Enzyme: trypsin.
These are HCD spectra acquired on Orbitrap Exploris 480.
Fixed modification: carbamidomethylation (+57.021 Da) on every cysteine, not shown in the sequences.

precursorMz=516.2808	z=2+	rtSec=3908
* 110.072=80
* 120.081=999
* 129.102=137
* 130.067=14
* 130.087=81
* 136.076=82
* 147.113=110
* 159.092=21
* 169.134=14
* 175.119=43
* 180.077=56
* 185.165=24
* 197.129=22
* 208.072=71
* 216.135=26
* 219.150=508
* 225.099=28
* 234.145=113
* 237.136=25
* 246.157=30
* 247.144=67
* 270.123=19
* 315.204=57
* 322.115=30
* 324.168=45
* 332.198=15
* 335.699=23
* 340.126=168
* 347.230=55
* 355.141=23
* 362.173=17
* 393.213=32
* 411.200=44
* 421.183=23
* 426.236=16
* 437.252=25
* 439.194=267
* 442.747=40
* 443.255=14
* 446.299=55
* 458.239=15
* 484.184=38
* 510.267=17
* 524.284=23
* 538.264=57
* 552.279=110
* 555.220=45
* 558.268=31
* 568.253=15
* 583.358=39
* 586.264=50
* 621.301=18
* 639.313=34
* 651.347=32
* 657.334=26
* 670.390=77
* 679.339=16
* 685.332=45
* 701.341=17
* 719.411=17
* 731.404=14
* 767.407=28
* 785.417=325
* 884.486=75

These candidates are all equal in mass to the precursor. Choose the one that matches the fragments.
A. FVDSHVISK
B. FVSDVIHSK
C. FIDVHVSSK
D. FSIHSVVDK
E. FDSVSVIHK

Answer: A

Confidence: almost certain
Interpreted peaks:
- 110.072: immonium H
- 120.081: immonium F
- 129.102: y1-H2O
- 130.087: y1-NH3
- 147.113: y1
- 216.135: y2-H2O
- 219.150: a2
- 225.099: internal SH
- 234.145: y2
- 237.136: internal HV
- 247.144: b2
- 322.115: internal DSH-H2O
- 324.168: internal SHV
- 335.699: y6++
- 340.126: internal DSH
- 347.230: y3
- 362.173: b3
- 393.213: y7++
- 437.252: internal SHVI
- 439.194: internal VDSH
- 442.747: y8++
- 446.299: y4
- 558.268: a5
- 568.253: b5-H2O
- 583.358: y5
- 586.264: b5
- 657.334: a6
- 670.390: y6
- 685.332: b6
- 767.407: y7-H2O
- 785.417: y7
- 884.486: y8